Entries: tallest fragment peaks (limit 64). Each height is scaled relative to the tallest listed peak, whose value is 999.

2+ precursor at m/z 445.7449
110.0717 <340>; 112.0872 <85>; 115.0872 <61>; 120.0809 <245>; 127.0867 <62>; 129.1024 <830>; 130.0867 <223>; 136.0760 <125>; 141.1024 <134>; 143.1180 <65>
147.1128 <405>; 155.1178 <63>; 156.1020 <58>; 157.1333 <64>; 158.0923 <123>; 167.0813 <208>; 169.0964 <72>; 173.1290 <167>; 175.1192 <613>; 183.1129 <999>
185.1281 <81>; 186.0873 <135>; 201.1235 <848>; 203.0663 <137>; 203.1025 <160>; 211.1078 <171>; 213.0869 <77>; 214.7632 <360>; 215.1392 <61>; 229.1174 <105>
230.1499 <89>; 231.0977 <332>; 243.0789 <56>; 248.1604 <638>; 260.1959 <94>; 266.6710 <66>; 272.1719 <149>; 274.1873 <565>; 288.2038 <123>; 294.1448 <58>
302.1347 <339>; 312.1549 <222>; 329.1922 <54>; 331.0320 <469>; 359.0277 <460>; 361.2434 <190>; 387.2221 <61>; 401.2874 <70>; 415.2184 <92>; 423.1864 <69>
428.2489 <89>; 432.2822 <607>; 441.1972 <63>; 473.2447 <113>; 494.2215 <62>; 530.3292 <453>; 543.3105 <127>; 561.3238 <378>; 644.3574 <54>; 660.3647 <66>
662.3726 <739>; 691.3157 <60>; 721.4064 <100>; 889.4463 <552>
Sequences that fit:
#1 EVTEAITK [99%]
Formula: C38H67N9O15
Monoisotopic mass: 889.4757 Da
Species: Brachypodium distachyon
Precursor neutral mass: 889.475 Da
Order not shown by the fragments: E1-V2
Peak identities: y1 at 147.1128, y2 at 248.1604, y3 at 361.2434, y4 at 432.2822, y5 at 561.3238, y6 at 662.3726, b2 at 229.1174, y1-H2O at 129.1024, y1-NH3 at 130.0867, y2-H2O at 230.1499, y5-H2O at 543.3105, y6-H2O at 644.3574, b2-H2O at 211.1078, b3-H2O at 312.1549, b4-H2O at 441.1972, a2 at 201.1235, internal-TEA at 302.1347, internal-TEAI at 415.2184

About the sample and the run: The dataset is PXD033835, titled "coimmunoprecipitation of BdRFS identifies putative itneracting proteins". The analysed material came from Brachypodium distachyon. Sample conditions: material: leaf; health: healthy; extract: co-immunoprecipitation eluate, in-gel trypsin digest. The protein sample was treated with trypsin for digestion. Instrument used: Q Exactive HF. Where isotope peaks gave a fragment's charge, it was converted to its singly charged m/z.